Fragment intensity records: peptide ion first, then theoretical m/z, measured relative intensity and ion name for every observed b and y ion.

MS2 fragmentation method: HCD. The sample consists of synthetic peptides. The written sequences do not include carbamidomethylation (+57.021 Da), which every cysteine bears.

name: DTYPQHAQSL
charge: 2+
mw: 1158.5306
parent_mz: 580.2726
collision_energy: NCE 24
mz_array: [110.071, 132.102, 217.082, 219.134, 347.193, 380.145, 390.704, 418.230, 471.209, 472.235, 477.198, 514.725, 522.759, 555.289, 605.257, 683.347, 742.315, 780.400, 813.353, 941.411, 943.463, 1028.443]
intensity_array: [0.01, 0.06, 0.20, 0.36, 0.02, 0.07, 0.23, 0.01, 0.04, 0.43, 0.01, 0.11, 0.01, 0.06, 0.01, 0.03, 0.02, 1.00, 0.04, 0.24, 0.16, 0.04]
annotation: ["imm H", "y1", "b2", "y2", "y3", "b3", "y7^2", "y4", "b8^2", "y8^2", "b4", "b9^2", "y9^2", "y5", "b5", "y6", "b6", "y7", "b7", "b8", "y8", "b9"]

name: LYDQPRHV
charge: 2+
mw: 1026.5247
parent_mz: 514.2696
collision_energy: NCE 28
mz_array: [118.086, 255.145, 277.155, 318.682, 376.196, 392.182, 411.246, 455.730, 457.728, 508.299, 520.240, 636.358, 751.385, 773.394, 910.453, 914.448]
intensity_array: [0.02, 0.04, 0.22, 0.04, 0.12, 0.14, 0.02, 0.08, 0.31, 0.56, 0.04, 0.32, 1.00, 0.06, 0.04, 0.30]
annotation: ["y1", "y2", "b2", "y5^2", "y6^2", "b3", "y3", "b7^2", "y7^2", "y4", "b4", "y5", "y6", "b6", "b7", "y7"]

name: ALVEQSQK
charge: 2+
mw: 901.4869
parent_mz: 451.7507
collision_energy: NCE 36
mz_array: [147.113, 185.128, 275.171, 362.203, 490.262, 619.305, 718.373, 831.457]
intensity_array: [0.42, 0.80, 0.22, 0.58, 0.48, 0.89, 1.00, 0.06]
annotation: ["y1", "b2", "y2", "y3", "y4", "y5", "y6", "y7"]

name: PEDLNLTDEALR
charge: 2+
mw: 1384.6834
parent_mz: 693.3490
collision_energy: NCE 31
mz_array: [175.119, 227.103, 288.203, 342.130, 359.240, 455.214, 488.283, 569.257, 603.310, 682.341, 704.357, 783.388, 817.441, 898.415, 931.484, 1044.568, 1098.495, 1159.595, 1288.638]
intensity_array: [0.25, 0.46, 0.05, 1.00, 0.14, 0.23, 0.29, 0.17, 0.20, 0.11, 0.79, 0.02, 0.46, 0.04, 0.65, 0.24, 0.02, 0.52, 0.25]
annotation: ["y1", "b2", "y2", "b3", "y3", "b4", "y4", "b5", "y5", "b6", "y6", "b7", "y7", "b8", "y8", "y9", "b10", "y10", "y11"]

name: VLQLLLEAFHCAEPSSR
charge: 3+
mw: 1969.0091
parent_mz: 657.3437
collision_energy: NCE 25
mz_array: [175.119, 213.160, 223.622, 262.151, 341.218, 349.183, 403.677, 446.236, 454.302, 472.206, 545.740, 567.386, 575.278, 581.259, 582.842, 645.780, 662.858, 680.471, 698.376, 702.322, 758.864, 762.898, 806.346, 809.513, 815.406, 879.436, 935.978, 943.405, 1027.619, 1090.474, 1161.511, 1290.553, 1395.745, 1403.637, 1516.721]
intensity_array: [0.01, 0.37, 0.02, 0.01, 0.47, 0.01, 0.01, 0.23, 0.18, 0.10, 0.09, 0.12, 0.05, 0.16, 0.01, 0.44, 0.01, 0.04, 0.01, 0.89, 0.90, 0.01, 0.08, 0.02, 1.00, 0.96, 0.09, 0.06, 0.01, 0.03, 0.02, 0.02, 0.01, 0.01, 0.01]
annotation: ["y1", "b2", "y4^2", "y2", "b3", "y3", "y7^2", "y4", "b4", "y8^2", "y9^2", "b5", "y5", "y10^2", "b10^2", "y11^2", "b11^2", "b6", "b12^2", "y12^2", "y13^2", "b13^2", "y7", "b7", "y14^2", "y15^2", "y16^2", "y8", "b9", "y9", "y10", "y11", "b12", "y12", "y13"]

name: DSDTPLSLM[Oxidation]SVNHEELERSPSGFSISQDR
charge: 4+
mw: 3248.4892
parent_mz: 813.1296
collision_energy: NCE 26
mz_array: [175.119, 203.066, 318.093, 353.180, 418.204, 419.141, 505.237, 516.194, 547.267, 618.321, 629.278, 658.649, 668.834, 696.663, 705.353, 716.310, 733.355, 758.696, 789.897, 807.708, 845.403, 854.418, 874.414, 909.442, 912.108, 915.761, 918.940, 944.459, 978.142, 987.457, 987.469, 1016.484, 1044.491, 1045.495, 1093.527, 1094.025, 1137.541, 1180.559, 1211.059, 1267.601, 1311.117]
intensity_array: [0.05, 0.11, 0.16, 0.01, 0.01, 0.39, 0.02, 0.01, 0.01, 0.01, 0.02, 0.01, 0.02, 0.02, 0.02, 0.01, 0.01, 0.01, 0.02, 0.09, 0.09, 0.04, 0.26, 0.01, 0.11, 0.01, 0.03, 1.00, 0.10, 0.02, 0.02, 0.06, 0.04, 0.02, 0.01, 0.01, 0.03, 0.01, 0.02, 0.01, 0.02]
annotation: ["y1", "b2", "b3", "y6^2", "y3", "b4", "y4", "b5", "y10^2", "y5", "b6", "y17^3", "y12^2", "y18^3", "y6", "b7", "y13^2", "y20^3", "y14^2", "y21^3", "y22^3", "y15^2", "y23^3", "y8", "y24^3", "b25^3", "y16^2", "y25^3", "y26^3", "b27^3", "y17^2", "y27^3", "y18^2", "y28^3", "y10", "y19^2", "y20^2", "y11", "y21^2", "y22^2", "y23^2"]

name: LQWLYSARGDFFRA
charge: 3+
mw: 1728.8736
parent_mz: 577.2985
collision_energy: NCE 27
mz_array: [242.150, 428.229, 470.243, 513.759, 540.293, 595.291, 595.801, 651.833, 744.873, 808.902]
intensity_array: [0.17, 0.03, 0.01, 0.06, 0.03, 0.15, 0.08, 0.21, 1.00, 0.08]
annotation: ["b2", "b3", "y8^2", "y9^2", "y4", "y10^2", "b10^2", "y11^2", "y12^2", "y13^2"]

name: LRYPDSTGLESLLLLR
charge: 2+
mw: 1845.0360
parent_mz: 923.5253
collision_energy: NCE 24
mz_array: [175.119, 270.192, 288.203, 433.256, 645.336, 666.843, 714.487, 723.385, 779.927, 1114.683, 1132.563, 1201.715, 1413.795, 1576.858, 1671.932]
intensity_array: [0.33, 0.23, 0.06, 0.15, 1.00, 0.05, 0.13, 0.07, 0.10, 0.05, 0.12, 0.69, 0.20, 0.19, 0.12]
annotation: ["y1", "b2", "y2", "b3", "b5", "b12^2", "y6", "b13^2", "b14^2", "y10", "b10", "y11", "y13", "y14", "b15"]

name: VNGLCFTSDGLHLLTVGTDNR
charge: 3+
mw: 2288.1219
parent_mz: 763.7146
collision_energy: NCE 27
mz_array: [175.119, 214.119, 271.140, 289.162, 384.224, 562.258, 661.326, 749.386, 762.374, 799.910, 864.443, 873.444, 875.458, 953.460, 1010.002, 1038.513, 1095.534]
intensity_array: [0.15, 0.21, 0.34, 0.16, 0.10, 0.23, 0.10, 0.22, 0.25, 0.53, 0.11, 0.59, 0.21, 1.00, 0.16, 0.42, 0.20]
annotation: ["y1", "b2", "b3", "y2", "b4", "y5", "y6", "y14^2", "y7", "y15^2", "b16^2", "y16^2", "y8", "y17^2", "y18^2", "y19^2", "y20^2"]